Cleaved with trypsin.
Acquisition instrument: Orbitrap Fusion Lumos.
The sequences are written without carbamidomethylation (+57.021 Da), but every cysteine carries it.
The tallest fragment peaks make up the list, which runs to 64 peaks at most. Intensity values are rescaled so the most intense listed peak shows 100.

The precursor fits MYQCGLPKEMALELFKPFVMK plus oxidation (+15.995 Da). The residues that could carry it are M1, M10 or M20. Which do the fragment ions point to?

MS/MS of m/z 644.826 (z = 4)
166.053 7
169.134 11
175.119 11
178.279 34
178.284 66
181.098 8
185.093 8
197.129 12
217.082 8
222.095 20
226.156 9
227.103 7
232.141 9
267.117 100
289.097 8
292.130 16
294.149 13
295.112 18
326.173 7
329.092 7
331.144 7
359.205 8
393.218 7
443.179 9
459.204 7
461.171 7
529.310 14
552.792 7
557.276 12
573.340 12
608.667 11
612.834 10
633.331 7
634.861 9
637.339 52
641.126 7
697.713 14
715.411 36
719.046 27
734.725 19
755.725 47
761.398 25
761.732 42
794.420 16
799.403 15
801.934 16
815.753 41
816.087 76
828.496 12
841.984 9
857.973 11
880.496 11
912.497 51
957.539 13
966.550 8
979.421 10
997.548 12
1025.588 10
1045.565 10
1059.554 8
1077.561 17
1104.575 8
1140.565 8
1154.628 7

The modification resides on M20; written in full, MYQCGLPKEMALELFKPFVM[Oxidation]K. When tested against y2 at 294.149, y5 at 637.339 and y8 at 1025.588, the placement at M20 holds and the placement at M10 does not. The ion evidence from y5 at 637.339, y20³⁺ at 815.753 and y7 at 912.497 matches a modified M20 and not a modification on M1.

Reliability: 0.99
Matched peaks:
- a2, 267.117
- y2, 294.149
- b2, 295.112
- internal-CGL, 331.144
- y3, 393.218
- internal-QCGL, 459.204
- internal-PKEMA, 557.276
- y5-CH4SO, 573.340
- y15³⁺, 608.667
- y5, 637.339
- y19³⁺, 761.398
- y19³⁺ M+1, 761.732
- y20³⁺, 815.753
- y20³⁺ M+1, 816.087
- y7, 912.497
- y17²⁺, 997.548
- y8, 1025.588
- y18-CH4SO²⁺, 1045.565
- y18²⁺, 1077.561
- y9, 1154.628